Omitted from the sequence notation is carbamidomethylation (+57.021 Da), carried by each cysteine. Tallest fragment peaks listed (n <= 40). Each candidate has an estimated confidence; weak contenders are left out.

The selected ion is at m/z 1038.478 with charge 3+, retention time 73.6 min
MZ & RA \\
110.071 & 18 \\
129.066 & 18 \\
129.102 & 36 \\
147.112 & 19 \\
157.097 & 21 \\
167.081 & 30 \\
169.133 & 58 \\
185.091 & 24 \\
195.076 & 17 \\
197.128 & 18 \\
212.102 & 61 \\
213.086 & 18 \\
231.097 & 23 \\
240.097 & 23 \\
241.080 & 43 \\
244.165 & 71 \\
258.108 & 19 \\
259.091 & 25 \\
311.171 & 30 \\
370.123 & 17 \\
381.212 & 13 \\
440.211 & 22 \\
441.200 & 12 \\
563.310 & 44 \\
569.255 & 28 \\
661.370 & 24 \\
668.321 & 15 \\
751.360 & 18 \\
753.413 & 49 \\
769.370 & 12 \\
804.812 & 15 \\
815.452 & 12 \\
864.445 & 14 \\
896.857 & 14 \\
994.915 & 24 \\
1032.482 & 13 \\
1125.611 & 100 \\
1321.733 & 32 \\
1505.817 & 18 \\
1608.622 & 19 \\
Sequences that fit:
1. EEEQEDLTKDM(ox)DEPSPVPNVEEVTLPK [90%]
Molecular formula: C131H209N31O54S; Calculated monoisotopic mass: 3112.4282 Da; Intensity explained: 88%; Cleavages seen: 7 of 26; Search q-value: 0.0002; Precursor neutral mass: 3112.412 Da; Order not fixed by the main ion series: E3-E13, P14-S15, P16-V17, P18-V20, E21-L25
Matched peaks:
| m/z | ion |
|---|---|
| 147.112 | y1 |
| 244.165 | y2 |
| 815.452 | y7 |
| 1125.611 | y10 |
| 563.310 | y10++ |
| 1321.733 | y12 |
| 661.370 | y12++ |
| 1505.817 | y14 |
| 753.413 | y14++ |
| 259.091 | b2 |
| 1608.622 | b13 |
| 804.812 | b13++ |
| 896.857 | b15++ |
| 994.915 | b17++ |
| 129.102 | y1-H2O |
| 241.080 | b2-H2O |
| 370.123 | b3-H2O |
| 231.097 | a2 |
| 1032.482 | p-H2O+++ |
| 157.097 | int. PS-CO |
| 167.081 | int. PS-H2O |
| 169.133 | int. PV-CO |
| 185.091 | int. PS |
| 197.128 | int. PV |
| 212.102 | int. PN |
| 240.097 | int. EQ-H2O |
| 258.108 | int. EQ |
| 311.171 | int. VPN |
| 381.212 | int. PSPV |
| 440.211 | int. PNVE |
| 569.255 | int. PNVEE |
| 668.321 | int. PNVEEV |

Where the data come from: The sample was obtained from Homo sapiens. PBAF (expressed in Expi293F cells) mixed 1:1 with acetylated nucleosome plus ADP-BeF3, cross-linked with DSS, acetone precipitated, reduced, alkylated, trypsin digested, C18 desalted; EASY-nLC, Q Exactive DDA, pLink2 analysis. Enzymatic digestion was performed using trypsin. The fragmentation method was HCD, and the measurements were made on Q Exactive.